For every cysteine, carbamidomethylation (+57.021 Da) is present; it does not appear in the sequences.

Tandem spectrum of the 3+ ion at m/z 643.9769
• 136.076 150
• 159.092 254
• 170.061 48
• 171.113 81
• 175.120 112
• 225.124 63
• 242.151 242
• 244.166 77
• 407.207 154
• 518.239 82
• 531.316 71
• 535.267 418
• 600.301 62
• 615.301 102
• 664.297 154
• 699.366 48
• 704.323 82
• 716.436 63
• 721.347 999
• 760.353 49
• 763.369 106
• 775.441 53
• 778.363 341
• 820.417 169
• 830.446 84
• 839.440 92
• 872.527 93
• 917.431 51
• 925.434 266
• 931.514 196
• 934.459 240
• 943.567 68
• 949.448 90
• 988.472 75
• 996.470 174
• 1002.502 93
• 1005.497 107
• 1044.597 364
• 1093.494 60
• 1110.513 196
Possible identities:
* KEIEDYFANVWQTMR 99%
PTMs: none; Molecular formula: C87H128N22O26S; Calculated mass: 1928.9091 Da; Precursor error: -0.1 ppm; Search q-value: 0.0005; Observed mass: 1928.909 Da
Peak assignments:
ion	m/z
y1	175.120
y3	407.207
y4	535.267
y5	721.347
y6	820.417
y7	934.459
y8	1005.497
b5	615.301
b6	778.363
b7	925.434
b8	996.470
b9	1110.513
y4-NH3	518.239
y5-NH3	704.323
y7-NH3	917.431
y8-NH3	988.472
b6-H2O	760.353
b9-NH3	1093.494
imm Y	136.076
imm W	159.092

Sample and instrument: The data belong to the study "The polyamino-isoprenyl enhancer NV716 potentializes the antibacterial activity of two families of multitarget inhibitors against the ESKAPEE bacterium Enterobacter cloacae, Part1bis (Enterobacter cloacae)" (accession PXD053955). Sample from Enterobacter cloacae. Experimental condition: strain: ATCC 23355; material: cell lysate; extract: streptavidin enrichment of click-labelled proteins. Proteolytic enzyme: trypsin. Instrument: Q Exactive Plus. Where isotope peaks gave a fragment's charge, it was converted to its singly charged m/z.